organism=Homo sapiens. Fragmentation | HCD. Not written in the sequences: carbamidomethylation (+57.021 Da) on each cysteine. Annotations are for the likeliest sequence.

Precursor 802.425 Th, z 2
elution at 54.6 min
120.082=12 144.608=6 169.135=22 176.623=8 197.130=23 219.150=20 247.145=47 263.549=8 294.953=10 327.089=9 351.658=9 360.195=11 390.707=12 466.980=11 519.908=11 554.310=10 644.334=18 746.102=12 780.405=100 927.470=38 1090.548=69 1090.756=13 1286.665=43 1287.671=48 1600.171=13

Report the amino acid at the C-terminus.
Residue: arginine (R).

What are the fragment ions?
780.405 → y6
1090.548 → y8
1287.671 → y10 isotope
247.145 → b2
1286.665 → y10
927.470 → y7
197.130 → int. PV
169.135 → int. PV-CO
219.150 → a2
390.707 → y6++
120.082 → imm. F
360.195 → int. PVY
554.310 → y4

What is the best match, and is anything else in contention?
VFAPVYFPEELHR, high, 99%

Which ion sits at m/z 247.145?
The annotation at m/z 247.145 is b2, which stands for the first 2 residues (VF), charge 1+.

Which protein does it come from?
Heme oxygenase 1 (HMOX1, P09601), residues 73 to 85.

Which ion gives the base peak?
For m/z 780.405, the assignment is y6: the last 6 residues (PEELHR), charge 1+.